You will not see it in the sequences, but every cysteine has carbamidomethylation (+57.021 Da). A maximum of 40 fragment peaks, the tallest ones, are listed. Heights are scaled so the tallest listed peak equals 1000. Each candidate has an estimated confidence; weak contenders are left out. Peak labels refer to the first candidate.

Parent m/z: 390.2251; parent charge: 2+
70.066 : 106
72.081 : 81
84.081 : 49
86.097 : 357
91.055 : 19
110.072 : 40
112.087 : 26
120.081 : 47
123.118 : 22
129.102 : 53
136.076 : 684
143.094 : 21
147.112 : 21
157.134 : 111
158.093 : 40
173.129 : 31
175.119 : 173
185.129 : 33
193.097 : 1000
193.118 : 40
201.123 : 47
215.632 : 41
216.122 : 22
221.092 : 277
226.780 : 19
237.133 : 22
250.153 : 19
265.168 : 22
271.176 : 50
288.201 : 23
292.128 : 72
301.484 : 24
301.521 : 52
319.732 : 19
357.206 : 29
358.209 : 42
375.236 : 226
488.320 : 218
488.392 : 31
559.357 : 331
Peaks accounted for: 175.119 [y1 +R]; 288.201 [y2 +L]; 375.236 [y3 +S]; 488.320 [y4 +L]; 559.357 [y5 +A]; 221.092 [b2 +GY]; 292.128 [b3 +A]; 158.093 [y1-NH3]; 271.176 [y2-NH3]; 358.209 [y3-NH3]; 193.097 [a2]; 157.134 [internal AL-CO]; 173.129 [internal LS-CO]; 185.129 [internal AL]; 201.123 [internal LS]; 86.097 [imm L/I]; 112.087 [imm R-NH3]; 136.076 [imm Y]
Peptide call: GYALSLR
Conf.: very strong, 99%
Modifications: none; Mass error: +2.4 ppm; From protein: Phenylalanine--tRNA ligase beta subunit (pheT, A0ABY6I5A8); Protein positions: 176-182; Organism: Streptomyces peucetius; Residues the ladder does not order: G1-Y2

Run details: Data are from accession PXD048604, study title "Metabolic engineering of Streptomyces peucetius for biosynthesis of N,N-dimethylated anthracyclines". Sample source (organism): Streptomyces peucetius subsp. caesius. The proteins had been digested by trypsin. Run on Q Exactive HF, fragmented with HCD.